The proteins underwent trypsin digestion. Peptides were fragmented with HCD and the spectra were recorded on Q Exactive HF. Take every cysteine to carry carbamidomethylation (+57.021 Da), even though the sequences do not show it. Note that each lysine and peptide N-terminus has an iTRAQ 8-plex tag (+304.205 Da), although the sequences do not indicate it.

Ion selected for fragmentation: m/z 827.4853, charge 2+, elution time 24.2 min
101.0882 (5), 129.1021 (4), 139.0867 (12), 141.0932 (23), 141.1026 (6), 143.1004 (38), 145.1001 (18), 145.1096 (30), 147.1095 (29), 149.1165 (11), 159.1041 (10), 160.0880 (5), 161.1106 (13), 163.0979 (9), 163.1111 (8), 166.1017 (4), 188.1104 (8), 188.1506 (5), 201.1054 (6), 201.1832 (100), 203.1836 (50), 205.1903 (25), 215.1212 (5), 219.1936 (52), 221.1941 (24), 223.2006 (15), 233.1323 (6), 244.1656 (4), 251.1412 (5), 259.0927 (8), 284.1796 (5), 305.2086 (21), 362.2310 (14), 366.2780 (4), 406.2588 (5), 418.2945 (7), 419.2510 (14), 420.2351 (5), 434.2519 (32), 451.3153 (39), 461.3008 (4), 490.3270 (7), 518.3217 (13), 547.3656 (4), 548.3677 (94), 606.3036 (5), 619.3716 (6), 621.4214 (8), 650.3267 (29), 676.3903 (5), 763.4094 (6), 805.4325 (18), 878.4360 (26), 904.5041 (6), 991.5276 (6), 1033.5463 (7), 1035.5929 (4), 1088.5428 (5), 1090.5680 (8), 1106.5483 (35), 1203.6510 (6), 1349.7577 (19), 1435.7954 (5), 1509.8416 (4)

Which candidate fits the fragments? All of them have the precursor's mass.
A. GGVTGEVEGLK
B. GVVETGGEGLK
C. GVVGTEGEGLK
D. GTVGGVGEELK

A; GGVTGEVEGLK. Matched b and y ions per candidate: 13 for A, 8 for B, 8 for C and 7 for D.

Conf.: very strong
Labelled peaks: 305.21 whole tag | 362.23 b1 | 419.25 b2 | 451.32 y1 | 490.33 a3 | 518.32 b3 | 547.37 y2-NH3 | 619.37 b4 | 621.42 y3 | 676.39 b5 | 805.43 b6 | 904.50 b7 | 1033.55 b8 | 1035.59 y7 | 1090.57 b9 | 1203.65 b10